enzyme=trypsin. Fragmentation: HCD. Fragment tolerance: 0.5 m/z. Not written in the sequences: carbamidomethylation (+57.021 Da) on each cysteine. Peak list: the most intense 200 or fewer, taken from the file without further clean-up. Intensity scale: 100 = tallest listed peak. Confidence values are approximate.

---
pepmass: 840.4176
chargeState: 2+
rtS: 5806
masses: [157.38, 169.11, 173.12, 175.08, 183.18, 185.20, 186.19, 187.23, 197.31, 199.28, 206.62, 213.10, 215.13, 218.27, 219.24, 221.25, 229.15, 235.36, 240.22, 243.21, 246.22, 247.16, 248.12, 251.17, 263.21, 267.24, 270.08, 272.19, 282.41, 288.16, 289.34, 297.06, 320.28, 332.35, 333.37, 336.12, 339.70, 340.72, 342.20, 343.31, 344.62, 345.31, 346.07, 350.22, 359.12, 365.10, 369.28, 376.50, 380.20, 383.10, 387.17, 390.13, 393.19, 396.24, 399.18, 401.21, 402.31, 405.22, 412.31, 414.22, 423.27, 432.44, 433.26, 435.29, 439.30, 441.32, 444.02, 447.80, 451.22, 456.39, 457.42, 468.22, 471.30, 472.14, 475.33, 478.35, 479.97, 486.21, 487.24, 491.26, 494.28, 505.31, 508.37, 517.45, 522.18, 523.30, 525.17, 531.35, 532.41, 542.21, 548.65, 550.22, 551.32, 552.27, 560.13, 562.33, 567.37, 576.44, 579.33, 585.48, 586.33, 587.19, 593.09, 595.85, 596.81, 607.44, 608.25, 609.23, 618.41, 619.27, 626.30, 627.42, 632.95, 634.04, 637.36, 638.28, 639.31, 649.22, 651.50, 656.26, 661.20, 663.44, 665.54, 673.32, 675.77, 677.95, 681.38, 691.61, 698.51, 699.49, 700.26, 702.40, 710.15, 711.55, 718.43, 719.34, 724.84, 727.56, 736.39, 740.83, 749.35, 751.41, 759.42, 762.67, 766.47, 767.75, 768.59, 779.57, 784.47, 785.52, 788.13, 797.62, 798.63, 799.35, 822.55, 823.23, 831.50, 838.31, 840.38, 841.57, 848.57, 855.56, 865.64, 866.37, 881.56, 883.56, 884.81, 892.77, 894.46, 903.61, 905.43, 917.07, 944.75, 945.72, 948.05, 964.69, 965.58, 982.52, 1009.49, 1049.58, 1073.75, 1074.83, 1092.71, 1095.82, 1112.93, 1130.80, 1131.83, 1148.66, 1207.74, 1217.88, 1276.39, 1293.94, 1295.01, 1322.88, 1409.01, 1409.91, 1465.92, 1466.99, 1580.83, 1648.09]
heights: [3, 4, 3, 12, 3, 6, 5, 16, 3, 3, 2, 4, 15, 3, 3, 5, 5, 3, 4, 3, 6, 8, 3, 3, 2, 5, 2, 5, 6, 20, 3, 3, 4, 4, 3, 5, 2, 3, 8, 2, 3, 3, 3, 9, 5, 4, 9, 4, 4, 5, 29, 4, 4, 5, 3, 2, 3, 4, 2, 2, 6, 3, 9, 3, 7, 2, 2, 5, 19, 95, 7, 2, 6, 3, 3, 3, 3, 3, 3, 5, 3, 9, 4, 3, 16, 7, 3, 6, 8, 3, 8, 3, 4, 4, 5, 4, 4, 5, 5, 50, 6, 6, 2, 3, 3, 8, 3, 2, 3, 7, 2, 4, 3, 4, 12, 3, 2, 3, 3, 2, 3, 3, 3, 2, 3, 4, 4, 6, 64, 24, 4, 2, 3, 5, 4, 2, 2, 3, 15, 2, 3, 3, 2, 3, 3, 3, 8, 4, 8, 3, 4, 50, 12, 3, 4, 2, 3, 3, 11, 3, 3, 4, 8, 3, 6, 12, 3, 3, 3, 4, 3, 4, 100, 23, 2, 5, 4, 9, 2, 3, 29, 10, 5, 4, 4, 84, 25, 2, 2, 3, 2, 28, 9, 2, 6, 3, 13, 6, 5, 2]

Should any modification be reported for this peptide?
The answer is no.

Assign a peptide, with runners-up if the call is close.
{"VDGDYGEFVLEPLAR": 0.99}

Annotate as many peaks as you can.
| m/z | ion |
|---|---|
| 944.75 | y8 |
| 456.39 | y4 |
| 1130.80 | y10 |
| 698.51 | y6 |
| 797.62 | y7 |
| 585.48 | y5 |
| 1073.75 | y9 |
| 387.17 | b4 |
| 1293.94 | y11 |
| 1131.83 | y10 isotope |
| 699.49 | y6 isotope |
| 945.72 | y8 isotope |
| 522.18 | a5 |
| 187.23 | a2 |
| 215.13 | b2 |
| 736.39 | b7 |
| 1465.92 | y13 |
| 175.08 | y1 |
| 798.63 | y7 isotope |
| 883.56 | b8 |
| 1074.83 | y9 isotope |
| 1295.01 | y11 isotope |
| 982.52 | b9 |
| 369.28 | b4-H2O |
| 865.64 | b8-H2O |
| 532.41 | b5-H2O |
| 607.44 | b6 |
| 457.42 | y4 isotope |
| 246.22 | y2 |
| 1466.99 | y13 isotope |
| 586.33 | y5 isotope |
| 579.33 | a6 |
| 1580.83 | y14 |
| 272.19 | b3 |
| 718.43 | b7-H2O |
| 608.25 | b6 isotope |
| 197.31 | b2-H2O |
| 719.34 | b7-H2O isotope |

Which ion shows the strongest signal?
Assignment for m/z 944.75: y8, i.e. the last 8 residues (FVLEPLAR), charge 1+.